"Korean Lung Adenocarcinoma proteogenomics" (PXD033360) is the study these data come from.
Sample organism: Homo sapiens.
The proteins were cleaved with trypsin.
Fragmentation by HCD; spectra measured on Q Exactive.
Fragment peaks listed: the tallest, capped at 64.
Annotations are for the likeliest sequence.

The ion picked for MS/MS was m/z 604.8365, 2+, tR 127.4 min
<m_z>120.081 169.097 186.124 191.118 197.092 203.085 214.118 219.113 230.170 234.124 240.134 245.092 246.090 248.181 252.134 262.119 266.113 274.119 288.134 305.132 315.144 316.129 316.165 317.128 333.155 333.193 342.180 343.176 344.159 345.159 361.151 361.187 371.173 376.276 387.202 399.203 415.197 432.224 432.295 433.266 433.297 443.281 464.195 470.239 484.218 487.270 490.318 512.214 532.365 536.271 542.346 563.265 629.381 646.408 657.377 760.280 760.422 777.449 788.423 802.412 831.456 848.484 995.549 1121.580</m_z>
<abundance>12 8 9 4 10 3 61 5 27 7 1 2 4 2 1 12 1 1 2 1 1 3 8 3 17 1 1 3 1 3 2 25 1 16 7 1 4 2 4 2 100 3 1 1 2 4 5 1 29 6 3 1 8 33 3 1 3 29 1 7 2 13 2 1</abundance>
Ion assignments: 120.081 [imm F] | 186.124 [a2] | 191.118 [FA-CO internal] | 197.092 [b2-NH3] | 203.085 [AM internal] | 214.118 [b2] | 219.113 [FA internal] | 230.170 [whole tag] | 234.124 [NF-CO internal] | 246.090 [MN internal] | 262.119 [NF internal] | 317.128 [AMN internal] | 333.155 [NFA internal] | 333.193 [a3] | 343.176 [b3-H2O] | 344.159 [b3-NH3] | 345.159 [MNV internal] | 361.187 [b3] | 376.276 [y1] | 415.197 [b4-NH3] | 432.224 [b4] | 433.297 [y2] | 464.195 [NFAM internal] | 532.365 [y3] | 563.265 [b5] | 629.381 [y4-NH3] | 646.408 [y4] | 760.422 [y5-NH3] | 777.449 [y5] | 831.456 [y6-NH3] | 848.484 [y6] | 995.549 [y7]
Hits: {"VNFAMNVGK(+229.16)": 0.99}
Formula: C51[13C]4H90N13[15N]O14S | Error: -0.1 ppm | Measured neutral mass: 1207.658 Da | Stretches of unproven order: V1-N2